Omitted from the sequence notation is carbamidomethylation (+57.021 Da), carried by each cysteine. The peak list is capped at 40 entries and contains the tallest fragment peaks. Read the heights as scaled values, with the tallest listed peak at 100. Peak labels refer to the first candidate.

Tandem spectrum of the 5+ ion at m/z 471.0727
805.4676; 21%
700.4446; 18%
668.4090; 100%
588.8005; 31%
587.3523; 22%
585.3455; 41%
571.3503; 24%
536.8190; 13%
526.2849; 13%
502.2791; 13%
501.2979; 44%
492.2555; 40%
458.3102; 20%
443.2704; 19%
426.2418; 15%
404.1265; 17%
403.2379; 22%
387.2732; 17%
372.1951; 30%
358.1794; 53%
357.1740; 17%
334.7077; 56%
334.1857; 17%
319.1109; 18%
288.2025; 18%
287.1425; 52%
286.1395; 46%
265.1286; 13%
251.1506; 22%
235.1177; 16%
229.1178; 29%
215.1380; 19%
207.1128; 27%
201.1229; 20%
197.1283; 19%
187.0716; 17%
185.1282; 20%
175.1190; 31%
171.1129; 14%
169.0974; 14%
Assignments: 175.1190 (y1), 571.3503 (y5), 668.4090 (y6), 334.7077 (y6(2+)), 805.4676 (y7), 403.2379 (y7(2+)), 501.2979 (y9(2+)), 536.8190 (y10(2+)), 585.3455 (y11(2+)), 229.1178 (b2), 286.1395 (b3), 526.2849 (b10-H2O(2+)), 201.1229 (a2), 169.0974 (internal PA), 197.1283 (internal PV), 215.1380 (internal TL), 235.1177 (internal HP), 251.1506 (internal LH), 334.1857 (internal HPV), 502.2791 (internal PAPVH)
Putative peptide: IDGVLHPVHTLPAPVHPPIVSR, probability 0.90
Mods: none; Calculated mass: 2350.3274 Da; Precursor mass error: -0.1 ppm; Share of listed intensity explained: 55%; Backbone bonds with an ion: 9 of 21; Taxon: Myxococcus xanthus

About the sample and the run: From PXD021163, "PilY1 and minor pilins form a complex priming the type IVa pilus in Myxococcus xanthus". Species of origin: Myxococcus xanthus DK 1622. Recorded for this sample: strain: DK1622 derivative. Protein digestion was performed with trypsin. These spectra were measured on Q Exactive.